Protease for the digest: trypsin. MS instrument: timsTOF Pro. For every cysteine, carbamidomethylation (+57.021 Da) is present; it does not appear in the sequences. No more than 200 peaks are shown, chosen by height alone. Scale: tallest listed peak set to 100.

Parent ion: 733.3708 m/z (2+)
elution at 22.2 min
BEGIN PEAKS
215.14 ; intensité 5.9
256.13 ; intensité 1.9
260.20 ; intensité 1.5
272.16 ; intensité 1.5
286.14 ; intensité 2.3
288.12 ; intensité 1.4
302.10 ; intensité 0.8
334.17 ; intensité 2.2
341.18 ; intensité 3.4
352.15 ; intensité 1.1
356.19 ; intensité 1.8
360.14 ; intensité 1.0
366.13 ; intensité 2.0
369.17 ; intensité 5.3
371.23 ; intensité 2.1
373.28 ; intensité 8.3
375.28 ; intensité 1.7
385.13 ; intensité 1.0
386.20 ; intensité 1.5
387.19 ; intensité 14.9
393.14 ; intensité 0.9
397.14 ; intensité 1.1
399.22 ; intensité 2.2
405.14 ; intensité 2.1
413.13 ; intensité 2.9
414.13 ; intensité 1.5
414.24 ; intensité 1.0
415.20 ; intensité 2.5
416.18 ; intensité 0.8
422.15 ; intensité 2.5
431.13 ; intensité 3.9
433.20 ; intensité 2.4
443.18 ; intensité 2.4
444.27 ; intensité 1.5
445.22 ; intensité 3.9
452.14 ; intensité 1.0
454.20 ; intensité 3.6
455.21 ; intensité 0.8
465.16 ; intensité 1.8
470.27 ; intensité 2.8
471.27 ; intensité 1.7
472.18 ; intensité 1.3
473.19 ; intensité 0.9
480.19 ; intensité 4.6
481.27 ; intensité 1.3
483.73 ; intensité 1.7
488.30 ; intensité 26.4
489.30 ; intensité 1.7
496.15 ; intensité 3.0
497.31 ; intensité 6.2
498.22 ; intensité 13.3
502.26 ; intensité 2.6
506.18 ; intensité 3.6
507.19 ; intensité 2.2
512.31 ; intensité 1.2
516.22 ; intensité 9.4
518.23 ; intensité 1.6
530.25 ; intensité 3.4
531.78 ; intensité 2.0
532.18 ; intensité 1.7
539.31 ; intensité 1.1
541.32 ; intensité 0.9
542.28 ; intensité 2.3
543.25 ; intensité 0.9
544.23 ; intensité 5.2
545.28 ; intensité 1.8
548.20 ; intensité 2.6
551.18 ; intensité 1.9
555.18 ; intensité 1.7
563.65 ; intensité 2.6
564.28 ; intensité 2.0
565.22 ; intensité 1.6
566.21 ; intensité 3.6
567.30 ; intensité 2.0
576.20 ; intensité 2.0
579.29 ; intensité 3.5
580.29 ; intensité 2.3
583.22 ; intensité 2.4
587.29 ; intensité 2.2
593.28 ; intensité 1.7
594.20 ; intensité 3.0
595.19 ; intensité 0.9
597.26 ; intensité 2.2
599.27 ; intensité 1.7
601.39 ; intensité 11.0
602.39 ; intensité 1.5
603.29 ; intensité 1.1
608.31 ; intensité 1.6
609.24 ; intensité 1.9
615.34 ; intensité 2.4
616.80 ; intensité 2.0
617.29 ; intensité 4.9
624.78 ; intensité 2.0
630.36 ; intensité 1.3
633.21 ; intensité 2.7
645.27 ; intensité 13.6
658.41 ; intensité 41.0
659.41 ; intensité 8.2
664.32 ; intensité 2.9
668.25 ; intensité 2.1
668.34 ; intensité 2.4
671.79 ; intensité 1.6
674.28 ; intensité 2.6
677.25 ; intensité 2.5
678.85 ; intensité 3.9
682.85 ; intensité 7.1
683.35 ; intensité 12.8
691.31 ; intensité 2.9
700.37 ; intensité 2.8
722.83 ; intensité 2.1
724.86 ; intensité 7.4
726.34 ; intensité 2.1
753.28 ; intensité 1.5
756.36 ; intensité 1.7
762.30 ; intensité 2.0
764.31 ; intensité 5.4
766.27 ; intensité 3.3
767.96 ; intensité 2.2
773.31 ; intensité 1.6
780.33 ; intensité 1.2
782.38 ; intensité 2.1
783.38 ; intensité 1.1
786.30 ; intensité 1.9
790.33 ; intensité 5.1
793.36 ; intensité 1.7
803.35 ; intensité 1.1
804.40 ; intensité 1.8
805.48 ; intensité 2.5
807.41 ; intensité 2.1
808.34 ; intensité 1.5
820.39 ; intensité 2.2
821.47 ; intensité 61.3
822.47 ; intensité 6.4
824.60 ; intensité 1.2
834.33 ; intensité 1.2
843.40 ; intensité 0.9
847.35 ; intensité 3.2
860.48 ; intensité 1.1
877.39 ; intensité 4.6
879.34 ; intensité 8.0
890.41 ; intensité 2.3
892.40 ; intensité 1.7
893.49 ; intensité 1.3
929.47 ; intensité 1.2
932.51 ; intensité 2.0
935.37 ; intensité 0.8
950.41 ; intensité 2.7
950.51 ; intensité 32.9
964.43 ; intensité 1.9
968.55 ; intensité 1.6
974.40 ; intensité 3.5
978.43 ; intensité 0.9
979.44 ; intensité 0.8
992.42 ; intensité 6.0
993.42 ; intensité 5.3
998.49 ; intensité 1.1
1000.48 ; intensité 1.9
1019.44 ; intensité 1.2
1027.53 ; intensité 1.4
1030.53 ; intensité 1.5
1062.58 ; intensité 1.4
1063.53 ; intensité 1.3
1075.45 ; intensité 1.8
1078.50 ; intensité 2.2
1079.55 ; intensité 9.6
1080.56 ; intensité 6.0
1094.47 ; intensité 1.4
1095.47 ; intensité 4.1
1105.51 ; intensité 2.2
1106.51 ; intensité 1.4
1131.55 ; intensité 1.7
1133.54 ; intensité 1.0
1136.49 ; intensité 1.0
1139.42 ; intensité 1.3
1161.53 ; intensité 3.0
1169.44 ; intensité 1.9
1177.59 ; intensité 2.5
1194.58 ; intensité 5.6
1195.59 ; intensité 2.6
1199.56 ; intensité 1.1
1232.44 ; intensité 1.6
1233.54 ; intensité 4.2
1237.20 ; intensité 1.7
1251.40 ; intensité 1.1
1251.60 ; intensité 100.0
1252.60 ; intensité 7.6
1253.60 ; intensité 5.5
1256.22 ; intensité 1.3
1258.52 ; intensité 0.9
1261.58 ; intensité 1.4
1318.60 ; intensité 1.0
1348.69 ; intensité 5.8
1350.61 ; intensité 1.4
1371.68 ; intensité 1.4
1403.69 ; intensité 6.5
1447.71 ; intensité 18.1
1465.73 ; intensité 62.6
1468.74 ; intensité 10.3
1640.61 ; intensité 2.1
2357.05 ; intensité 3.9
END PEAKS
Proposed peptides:
1) TLGDEEYGIDILK | secure
Mods: none | Molecular formula: C65H104N14O24 | Monoisotopic mass: 1464.7348 Da | Error: -5.3 ppm | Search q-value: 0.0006 | Specificity: one end was not made by the enzyme | Stretches of unproven order: L12-K13
What each peak is:
215.14: b2
260.20: y2
272.16: b3
302.10: GDE internal
334.17: YGI internal
369.17: b4-H2O
373.28: y3
387.19: b4
399.22: GIDI internal
422.15: EEY internal
488.30: y4
489.30: y4 M+1
498.22: b5-H2O
516.22: b5
531.78: y9-NH3^2
601.39: y5
617.29: y11-H2O^2
645.27: b6
658.41: y6
659.41: y6 M+1
682.85: y12^2
724.86: p-NH3^2
790.33: b7-H2O
808.34: b7
821.47: y7
822.47: y7 M+1
847.35: b8-H2O
932.51: y8-H2O
950.51: y8
978.43: b9
979.44: b9 M+1
1075.45: b10-H2O
1079.55: y9
1080.56: y9 M+1
1194.58: y10
1195.59: y10 M+1
1251.60: y11
1252.60: y11 M+1
1253.60: y11 M+2
1465.73: p